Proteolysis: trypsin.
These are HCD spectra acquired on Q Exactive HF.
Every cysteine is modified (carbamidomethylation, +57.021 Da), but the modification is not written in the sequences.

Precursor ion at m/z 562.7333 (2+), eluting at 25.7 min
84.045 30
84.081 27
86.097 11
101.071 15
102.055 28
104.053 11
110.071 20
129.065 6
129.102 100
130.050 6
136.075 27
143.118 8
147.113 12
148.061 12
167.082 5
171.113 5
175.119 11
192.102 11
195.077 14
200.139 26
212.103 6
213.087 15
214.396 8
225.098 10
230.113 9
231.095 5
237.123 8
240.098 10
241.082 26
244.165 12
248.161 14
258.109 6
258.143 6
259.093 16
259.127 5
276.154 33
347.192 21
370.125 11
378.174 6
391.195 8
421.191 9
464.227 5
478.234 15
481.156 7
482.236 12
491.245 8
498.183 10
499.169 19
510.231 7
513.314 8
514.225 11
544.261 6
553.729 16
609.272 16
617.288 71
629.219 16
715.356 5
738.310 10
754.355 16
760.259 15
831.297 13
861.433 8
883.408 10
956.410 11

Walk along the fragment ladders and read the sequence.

The 2+ precursor ion, m/z 562.7333, has neutral mass 1123.452 Da.

y ladder (C-terminus first), start = water + proton (19.018):
y1 148.061: +129.043 = E
y2 276.154: +128.093 = K
y3 347.192: +71.038 = A
y4 478.234: +131.042 = M
y5 609.272: +131.038 = M
y6 738.310: +129.038 = E
Remainder from the last y ion to MH+: 386.15 = an unassigned stretch

Result: [386.15 Da]EMMAKE, incomplete where a mass is shown.

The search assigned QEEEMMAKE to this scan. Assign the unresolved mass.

386.15 Da is QEE, whose residues add up to 386.144.
Calculated mass 1123.453 Da; observed 1123.452 Da.

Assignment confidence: 0.99
Assigned peaks: y1 = 148.06, y2 = 276.15, y3 = 347.19, y4 = 478.23, y5 = 609.27, y6 = 738.31, b2 = 258.11, y1-H2O = 130.05, y2-H2O = 258.14, y2-NH3 = 259.13, b2-H2O = 240.10, b2-NH3 = 241.08, b3-NH3 = 370.13, b4-H2O = 498.18, b4-NH3 = 499.17, b5-H2O = 629.22, b6-H2O = 760.26, b7-H2O = 831.30, a1 = 101.07, a2 = 230.11, precursor-H2O²⁺ = 553.73, E-H2O immonium = 84.05, K-NH3 immonium = 84.08, E immonium = 102.06, M immonium = 104.05